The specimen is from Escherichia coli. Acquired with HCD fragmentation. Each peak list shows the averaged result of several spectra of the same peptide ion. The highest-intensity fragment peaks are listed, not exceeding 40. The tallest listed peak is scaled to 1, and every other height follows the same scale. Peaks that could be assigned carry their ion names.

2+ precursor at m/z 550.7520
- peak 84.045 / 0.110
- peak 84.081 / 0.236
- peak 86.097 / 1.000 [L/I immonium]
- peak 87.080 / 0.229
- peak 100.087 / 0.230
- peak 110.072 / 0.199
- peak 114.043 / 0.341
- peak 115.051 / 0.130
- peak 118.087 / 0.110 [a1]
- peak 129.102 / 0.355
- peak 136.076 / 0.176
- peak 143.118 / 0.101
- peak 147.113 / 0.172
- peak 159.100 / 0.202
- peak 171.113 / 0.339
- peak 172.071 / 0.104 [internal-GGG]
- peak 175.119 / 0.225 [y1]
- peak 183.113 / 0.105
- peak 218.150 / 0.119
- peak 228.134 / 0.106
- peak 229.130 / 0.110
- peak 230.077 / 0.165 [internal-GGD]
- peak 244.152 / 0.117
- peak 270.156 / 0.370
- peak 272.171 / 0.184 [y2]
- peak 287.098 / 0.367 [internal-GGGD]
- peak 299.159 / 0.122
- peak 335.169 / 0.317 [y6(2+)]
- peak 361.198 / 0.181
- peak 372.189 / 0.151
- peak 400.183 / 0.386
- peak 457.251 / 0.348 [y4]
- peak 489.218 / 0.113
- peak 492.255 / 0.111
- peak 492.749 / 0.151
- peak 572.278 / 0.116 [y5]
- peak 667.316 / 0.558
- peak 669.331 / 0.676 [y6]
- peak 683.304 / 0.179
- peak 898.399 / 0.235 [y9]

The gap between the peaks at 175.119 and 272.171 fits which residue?
Spacing 97.052 -> proline (P), residue mass 97.053.

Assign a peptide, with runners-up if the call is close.
L[Dioxidation]GGGDPDANPR (99%)